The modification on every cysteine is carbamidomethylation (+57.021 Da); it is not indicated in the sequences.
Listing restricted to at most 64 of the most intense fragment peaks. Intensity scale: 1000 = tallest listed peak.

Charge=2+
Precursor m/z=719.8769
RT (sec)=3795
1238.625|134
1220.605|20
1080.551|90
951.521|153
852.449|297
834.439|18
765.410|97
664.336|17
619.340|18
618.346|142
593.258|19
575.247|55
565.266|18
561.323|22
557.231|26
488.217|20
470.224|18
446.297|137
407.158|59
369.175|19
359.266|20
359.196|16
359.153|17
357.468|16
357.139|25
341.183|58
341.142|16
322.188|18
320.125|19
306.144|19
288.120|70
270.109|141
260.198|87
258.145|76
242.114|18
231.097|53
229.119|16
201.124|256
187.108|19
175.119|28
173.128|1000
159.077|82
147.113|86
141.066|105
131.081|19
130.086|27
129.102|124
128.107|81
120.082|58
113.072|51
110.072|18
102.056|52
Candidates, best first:
- SIGTEVSFGDSVLK (99%)
Mods: none | Elemental formula: C63H103N15O23 | Mass error: +2.9 ppm | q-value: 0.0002 | Measured neutral mass: 1437.739 Da
Assignments: 147.11 (y1), 260.20 (y2), 359.27 (y3), 446.30 (y4), 561.32 (y5), 618.35 (y6), 765.41 (y7), 852.45 (y8), 951.52 (y9), 1080.55 (y10), 1238.63 (y12), 201.12 (b2), 258.15 (b3), 359.20 (b4), 129.10 (y1-18), 130.09 (y1-17), 834.44 (y8-18), 1220.61 (y12-18), 341.18 (b4-18), 470.22 (b5-18), 173.13 (a2), 131.08 (GT-28 internal), 141.07 (GT-18 internal), 159.08 (GT internal), 187.11 (VS internal), 229.12 (EV internal), 231.10 (TE internal), 270.11 (GTE-18 internal), 288.12 (GTE internal), 320.13 (FGD internal), 407.16 (SFGD internal), 102.06 (imm. E), 120.08 (imm. F)

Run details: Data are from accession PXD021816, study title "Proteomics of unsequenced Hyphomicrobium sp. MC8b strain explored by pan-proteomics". In terms of species, the sample is from Hyphomicrobium sp. MC8b. Conditions of this sample: strain: MC8b; material: cells; medium: mineral minimal medium; time: exponential phase; genome: PRJEB40967. Digestion protease: trypsin. Spectrometer: Q Exactive HF.